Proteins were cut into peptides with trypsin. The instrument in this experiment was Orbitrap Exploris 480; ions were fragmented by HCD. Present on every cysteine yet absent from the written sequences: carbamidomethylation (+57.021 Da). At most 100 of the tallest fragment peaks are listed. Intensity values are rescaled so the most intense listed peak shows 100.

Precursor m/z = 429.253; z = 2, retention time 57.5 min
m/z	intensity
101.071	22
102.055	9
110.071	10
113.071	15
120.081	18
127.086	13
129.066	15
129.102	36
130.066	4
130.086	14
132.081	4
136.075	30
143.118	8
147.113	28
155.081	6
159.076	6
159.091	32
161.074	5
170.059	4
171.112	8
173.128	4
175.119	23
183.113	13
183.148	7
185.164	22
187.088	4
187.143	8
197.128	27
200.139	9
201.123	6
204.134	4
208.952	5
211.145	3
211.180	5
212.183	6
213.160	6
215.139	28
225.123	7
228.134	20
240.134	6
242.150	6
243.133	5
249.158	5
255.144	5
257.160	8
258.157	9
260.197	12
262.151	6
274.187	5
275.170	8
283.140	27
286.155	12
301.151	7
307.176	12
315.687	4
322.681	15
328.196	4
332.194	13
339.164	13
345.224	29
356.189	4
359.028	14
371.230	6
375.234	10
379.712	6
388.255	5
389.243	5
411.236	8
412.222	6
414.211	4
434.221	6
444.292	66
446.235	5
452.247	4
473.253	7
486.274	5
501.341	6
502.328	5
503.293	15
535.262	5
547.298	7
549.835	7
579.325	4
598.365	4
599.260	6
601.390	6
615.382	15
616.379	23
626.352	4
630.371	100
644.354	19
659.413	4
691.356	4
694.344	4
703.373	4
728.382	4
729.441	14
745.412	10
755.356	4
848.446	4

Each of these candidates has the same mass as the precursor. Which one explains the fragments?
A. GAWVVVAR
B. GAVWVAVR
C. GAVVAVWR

Option B, GAVWVAVR. Ion types: b and y; matched: 6 for A, 10 for B and 6 for C.

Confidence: 0.99
Assigned peaks:
mz,ion
175.119,y1 +R
274.187,y2 +V
345.224,y3 +A
444.292,y4 +V
630.371,y5 +W
315.687,y5 2+
729.441,y6 +V
129.066,b2 +GA
228.134,b3 +V
414.211,b4 +W
257.160,y2-NH3
328.196,y3-NH3
307.176,y5-NH3 2+
101.071,a2
200.139,a3
159.091,immonium W